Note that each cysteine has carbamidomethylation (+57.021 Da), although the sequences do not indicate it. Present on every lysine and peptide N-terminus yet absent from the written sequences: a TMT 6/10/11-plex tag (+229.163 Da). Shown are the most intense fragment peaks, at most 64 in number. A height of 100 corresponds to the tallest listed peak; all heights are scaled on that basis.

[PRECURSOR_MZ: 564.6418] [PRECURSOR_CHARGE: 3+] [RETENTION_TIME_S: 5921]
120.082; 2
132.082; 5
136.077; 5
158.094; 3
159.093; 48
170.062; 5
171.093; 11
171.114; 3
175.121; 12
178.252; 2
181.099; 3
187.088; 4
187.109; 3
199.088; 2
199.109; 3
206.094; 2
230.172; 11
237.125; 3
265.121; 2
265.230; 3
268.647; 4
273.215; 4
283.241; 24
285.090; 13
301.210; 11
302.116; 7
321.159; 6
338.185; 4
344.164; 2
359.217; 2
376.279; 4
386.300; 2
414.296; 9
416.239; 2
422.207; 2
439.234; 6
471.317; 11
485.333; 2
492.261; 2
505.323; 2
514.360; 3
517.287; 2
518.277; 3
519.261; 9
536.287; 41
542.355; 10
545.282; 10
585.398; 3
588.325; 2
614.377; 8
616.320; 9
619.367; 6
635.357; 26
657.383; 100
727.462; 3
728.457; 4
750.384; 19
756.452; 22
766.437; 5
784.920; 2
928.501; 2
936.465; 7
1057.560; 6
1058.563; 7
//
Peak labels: 657.383 -> b5, 159.093 -> W immonium, 536.287 -> y4, 635.357 -> y5, 756.452 -> b6, 750.384 -> y6, 175.121 -> y1, 230.172 -> tag ion, 301.210 -> b1, 471.317 -> b3, 542.355 -> b4, 414.296 -> b2, 519.261 -> y4-NH3, 302.116 -> internal WD, 1058.563 -> b8 13C, 936.465 -> y7, 1057.560 -> b8, 439.234 -> y3, 321.159 -> y2-NH3, 136.077 -> Y immonium, 728.457 -> a6, 268.647 -> y4^2, 338.185 -> y2, 273.215 -> a1, 237.125 -> internal TY-CO, 158.094 -> y1-NH3, 199.109 -> internal PT, 171.114 -> internal LG, 518.277 -> y4-H2O, 514.360 -> a4, 181.099 -> internal PT-H2O, 386.300 -> a2, 422.207 -> y3-NH3, 265.121 -> internal TY
Putative peptide: ALGADVWDVPTYR, 0.99
Mods: only the fixed ones
Calculated mass: 1690.8882 Da
Share of listed intensity explained: 74%
Cleavages seen: 12 of 12
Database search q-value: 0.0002
Order not fixed by the main ion series: none

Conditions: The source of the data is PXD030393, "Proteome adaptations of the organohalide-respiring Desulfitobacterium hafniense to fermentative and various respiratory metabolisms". The material is from Desulfitobacterium hafniense DCB-2. Sample conditions: strain: DCB-2; material: cells; extract: OFF-Gel peptide fraction; fraction: 01. The enzyme used for digestion was trypsin. Which instrument and fragmentation? Orbitrap Fusion Lumos and HCD.